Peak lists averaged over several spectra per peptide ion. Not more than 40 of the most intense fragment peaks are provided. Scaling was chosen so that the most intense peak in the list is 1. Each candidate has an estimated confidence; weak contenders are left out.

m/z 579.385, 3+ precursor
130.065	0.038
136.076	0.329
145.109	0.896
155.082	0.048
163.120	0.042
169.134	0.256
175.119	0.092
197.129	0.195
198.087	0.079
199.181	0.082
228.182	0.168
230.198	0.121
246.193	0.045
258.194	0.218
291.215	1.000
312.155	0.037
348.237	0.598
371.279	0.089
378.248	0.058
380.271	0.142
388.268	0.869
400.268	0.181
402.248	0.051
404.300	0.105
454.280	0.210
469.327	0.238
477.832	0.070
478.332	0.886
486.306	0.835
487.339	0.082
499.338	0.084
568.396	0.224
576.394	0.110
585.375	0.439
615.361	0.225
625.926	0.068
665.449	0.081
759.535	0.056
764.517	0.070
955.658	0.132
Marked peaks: y1 291.215 | y2 388.268 | y3 487.339 | y4 759.535 | y4(2+) 380.271 | y6 955.658 | y6(2+) 478.332 | y8(2+) 576.394 | y9(2+) 625.926 | b1 258.194 | b2 371.279 | b3 486.306 | b4 585.375 | y3-18 469.327 | a1 230.198 | internal VP-28 169.134 | internal VP 197.129 | internal DVP 312.155 | internal VPVK[iTRAQ4plex] 568.396 | internal PVPVK[iTRAQ4plex] 665.449 | internal PVPVK[iTRAQ4plex]V 764.517 | whole tag 145.109
Likeliest peptide: [iTRAQ4plex]-IIDVPVPVK[iTRAQ4plex]VPK[iTRAQ4plex]
P(correct): 99%
Molecular formula: C75[13C]9H146N17[15N]3O18
Theoretical neutral mass: 1735.1337 Da
Cleavages seen: 9 of 11

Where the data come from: The sample is from Plasmodium falciparum. Fragmentation used: HCD.